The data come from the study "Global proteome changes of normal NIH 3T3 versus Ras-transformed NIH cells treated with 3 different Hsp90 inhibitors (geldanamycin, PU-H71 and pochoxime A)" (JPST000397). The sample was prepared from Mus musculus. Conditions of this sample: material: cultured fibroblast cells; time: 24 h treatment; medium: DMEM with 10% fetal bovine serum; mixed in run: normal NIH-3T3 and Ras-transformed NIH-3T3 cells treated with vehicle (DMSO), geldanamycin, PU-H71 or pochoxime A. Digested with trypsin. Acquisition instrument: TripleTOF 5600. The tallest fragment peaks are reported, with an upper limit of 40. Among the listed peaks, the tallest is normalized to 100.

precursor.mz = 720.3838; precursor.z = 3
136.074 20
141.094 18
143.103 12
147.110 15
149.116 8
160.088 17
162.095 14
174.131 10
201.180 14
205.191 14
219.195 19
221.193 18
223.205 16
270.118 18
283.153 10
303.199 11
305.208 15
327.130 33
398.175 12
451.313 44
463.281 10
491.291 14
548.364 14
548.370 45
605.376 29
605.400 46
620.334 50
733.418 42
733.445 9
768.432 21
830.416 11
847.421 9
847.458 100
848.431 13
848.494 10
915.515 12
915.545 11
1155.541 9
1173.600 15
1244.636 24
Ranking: {"[iTRAQ8plex]-WELNPGDGAFYGPK[iTRAQ8plex]": "secure, 99%"}
Mods: an iTRAQ 8-plex tag on the N-terminus and an iTRAQ 8-plex tag on K14
Molecular formula: C87[13C]14H147N23[15N]2O27
Precursor mass error: -0.6 ppm
Explained intensity: 53%
Backbone bonds with an ion: 8 of 13
Protein match: Threonine--tRNA ligase 1, cytoplasmic (Tars1, Q9D0R2)
Taxon: Mus musculus
Measured neutral mass: 2158.130 Da
Interpreted peaks:
136.07: imm. Y
303.20: y3(2+)
327.13: int. PGDG
451.31: y1
491.29: b1
548.37: y2
605.40: y3
620.33: b2
733.42: b3
847.46: b4
915.52: y5
1244.64: b9